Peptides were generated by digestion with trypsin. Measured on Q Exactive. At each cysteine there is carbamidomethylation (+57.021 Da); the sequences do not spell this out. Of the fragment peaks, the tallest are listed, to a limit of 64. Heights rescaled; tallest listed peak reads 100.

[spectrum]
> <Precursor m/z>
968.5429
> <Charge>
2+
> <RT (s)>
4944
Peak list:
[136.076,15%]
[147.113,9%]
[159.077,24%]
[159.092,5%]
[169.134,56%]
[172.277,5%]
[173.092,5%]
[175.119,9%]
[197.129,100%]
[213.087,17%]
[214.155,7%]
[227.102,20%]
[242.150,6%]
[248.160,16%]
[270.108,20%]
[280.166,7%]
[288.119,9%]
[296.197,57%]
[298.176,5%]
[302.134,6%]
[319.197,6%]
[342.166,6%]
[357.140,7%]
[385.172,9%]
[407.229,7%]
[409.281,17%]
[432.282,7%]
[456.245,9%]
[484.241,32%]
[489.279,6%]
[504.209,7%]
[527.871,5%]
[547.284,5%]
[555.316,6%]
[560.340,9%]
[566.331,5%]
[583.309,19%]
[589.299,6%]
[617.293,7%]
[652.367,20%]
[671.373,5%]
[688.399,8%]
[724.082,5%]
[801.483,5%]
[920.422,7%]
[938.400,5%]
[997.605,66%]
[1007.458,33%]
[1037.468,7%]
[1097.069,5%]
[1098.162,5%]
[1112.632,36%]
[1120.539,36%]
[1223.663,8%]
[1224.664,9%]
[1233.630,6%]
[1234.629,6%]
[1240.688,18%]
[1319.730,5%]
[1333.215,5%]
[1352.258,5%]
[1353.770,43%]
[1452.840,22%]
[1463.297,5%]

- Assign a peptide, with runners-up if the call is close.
  SAEPVVLQDPVLQQIATK - 0.99

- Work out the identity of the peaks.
  147.11 [y1], 159.08 [b2], 248.16 [y2], 270.11 [b3-H2O], 288.12 [b3], 296.20 [int(PVV)], 319.20 [y3], 385.17 [b4], 409.28 [int(PVVL)], 432.28 [y4], 456.25 [a5], 484.24 [b5], 555.32 [a6], 560.34 [y5], 566.33 [int(PVLQQ)], 583.31 [b6], 652.37 [int(PVVLQD)], 671.37 [y6-NH3], 688.40 [y6], 801.48 [y7], 997.61 [y9], 1112.63 [y10], 1223.66 [y11-NH3], 1224.66 [y11-NH3 M+1], 1240.69 [y11], 1353.77 [y12], 1452.84 [y13]

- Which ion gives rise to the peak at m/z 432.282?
  The identity of the m/z 432.282 peak is y4: the last 4 residues (IATK), charge 1+.